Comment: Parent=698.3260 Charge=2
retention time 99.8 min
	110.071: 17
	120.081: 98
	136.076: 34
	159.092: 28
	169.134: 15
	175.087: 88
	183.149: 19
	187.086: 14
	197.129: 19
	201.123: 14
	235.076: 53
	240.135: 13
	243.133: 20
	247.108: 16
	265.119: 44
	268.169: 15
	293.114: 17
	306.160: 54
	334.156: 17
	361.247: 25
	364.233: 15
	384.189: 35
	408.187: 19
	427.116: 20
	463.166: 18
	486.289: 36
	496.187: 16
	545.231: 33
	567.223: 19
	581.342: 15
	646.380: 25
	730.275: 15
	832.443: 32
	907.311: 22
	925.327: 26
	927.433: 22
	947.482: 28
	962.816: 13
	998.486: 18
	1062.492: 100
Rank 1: FWDDGEGIDTLK
Conf.: 85%
PTMs: none | Formula: C63H90N14O22 | Theoretical neutral mass: 1394.6354 Da | Explained intensity: 36% | Protein match: Sucrase-isomaltase, intestinal (si, A0AC58HWA7) | Specificity: one end was not made by the enzyme | Residues whose order the peaks leave open: F1-W2, G5-E6, G7-D9, T10-K12
Peak assignments:
120.081: F immonium
159.092: W immonium
306.160: a2
334.156: b2
361.247: y3
646.380: y6
832.443: y8
947.482: y9
1062.492: y10

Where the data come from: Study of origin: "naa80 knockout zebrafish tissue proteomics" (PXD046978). Sample from Danio rerio. Recorded for this sample: material: gut; genotype: wild type. Enzyme: trypsin. Instrument = Orbitrap Exploris 480; fragmentation = HCD.